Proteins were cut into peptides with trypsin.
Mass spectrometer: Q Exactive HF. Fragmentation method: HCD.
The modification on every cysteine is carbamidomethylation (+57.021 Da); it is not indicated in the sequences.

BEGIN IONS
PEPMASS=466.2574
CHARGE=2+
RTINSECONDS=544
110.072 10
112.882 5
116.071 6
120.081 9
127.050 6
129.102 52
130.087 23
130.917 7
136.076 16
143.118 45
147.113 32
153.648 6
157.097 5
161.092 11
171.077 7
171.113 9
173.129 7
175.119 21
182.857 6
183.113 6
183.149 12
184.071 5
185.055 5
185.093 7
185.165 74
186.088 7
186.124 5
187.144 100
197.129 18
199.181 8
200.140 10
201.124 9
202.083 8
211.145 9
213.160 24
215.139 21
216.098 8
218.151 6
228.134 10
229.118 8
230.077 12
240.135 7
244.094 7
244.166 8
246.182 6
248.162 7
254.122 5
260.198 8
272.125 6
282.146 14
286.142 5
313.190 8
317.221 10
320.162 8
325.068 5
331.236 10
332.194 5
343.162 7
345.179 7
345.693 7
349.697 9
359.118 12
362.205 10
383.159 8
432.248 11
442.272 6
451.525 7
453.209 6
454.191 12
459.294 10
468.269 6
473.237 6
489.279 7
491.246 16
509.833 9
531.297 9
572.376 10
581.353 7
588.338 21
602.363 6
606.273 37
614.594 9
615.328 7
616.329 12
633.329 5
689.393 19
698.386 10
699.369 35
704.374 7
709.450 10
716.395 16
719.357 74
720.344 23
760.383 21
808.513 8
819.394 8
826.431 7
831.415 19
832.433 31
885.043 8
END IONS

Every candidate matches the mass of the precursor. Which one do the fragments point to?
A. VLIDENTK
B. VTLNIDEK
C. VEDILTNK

The answer is A. Matches (b and y ions) = 7 for A, 3 for B and 4 for C.

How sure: confident, 98%
Annotation:
185.165: a2
719.357: y6
129.102: y1-H2O
606.273: y5
147.113: y1
213.160: b2
130.087: y1-NH3
491.246: y4
359.118: internal DEN
362.205: y3
345.179: y3-NH3
248.162: y2
473.237: y4-H2O